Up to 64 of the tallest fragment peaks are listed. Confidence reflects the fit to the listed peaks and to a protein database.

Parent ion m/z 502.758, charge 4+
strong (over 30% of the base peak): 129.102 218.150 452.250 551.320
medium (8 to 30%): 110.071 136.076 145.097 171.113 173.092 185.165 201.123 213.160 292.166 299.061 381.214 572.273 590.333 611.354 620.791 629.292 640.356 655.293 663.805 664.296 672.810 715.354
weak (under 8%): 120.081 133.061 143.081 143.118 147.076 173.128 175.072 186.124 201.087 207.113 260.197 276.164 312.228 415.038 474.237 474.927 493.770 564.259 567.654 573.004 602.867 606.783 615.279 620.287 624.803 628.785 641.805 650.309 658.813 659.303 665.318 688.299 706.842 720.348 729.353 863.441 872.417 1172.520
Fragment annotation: immonium Y at 136.076, AA internal at 143.081, VA-CO internal at 143.118, a2 at 145.097, VA internal at 171.113, b2 at 173.092, LV-CO internal at 185.165, EA internal at 201.087, y2-NH3 at 201.123, LV internal at 213.160, y2 at 218.150, y5++ at 276.164, YK internal at 292.166, y3 at 381.214, y4 at 452.250, y5 at 551.320, b11++ at 572.273, b6 at 615.279, b12-H2O++ at 620.287, b12++ at 629.292, b13-H2O++ at 663.805, b13-NH3++ at 664.296, b13++ at 672.810, b14-H2O++ at 720.348, b14++ at 729.353, b8 at 872.417
Ranking:
1) ATGNDRKEAAENSLVAYKA, 99%
Chemical formula: C84H138N26O31
Matched intensity: 57%
Cleavages seen: 10 of 18
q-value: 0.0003

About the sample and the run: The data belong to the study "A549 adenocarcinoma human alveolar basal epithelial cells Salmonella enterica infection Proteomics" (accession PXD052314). Species in the dataset: Escherichia coli and Homo sapiens. Conditions of this sample: strain: A549; material: cells. Keep in mind that nobody digested this sample with a protease before measuring it. These are HCD spectra acquired on Orbitrap Exploris 480.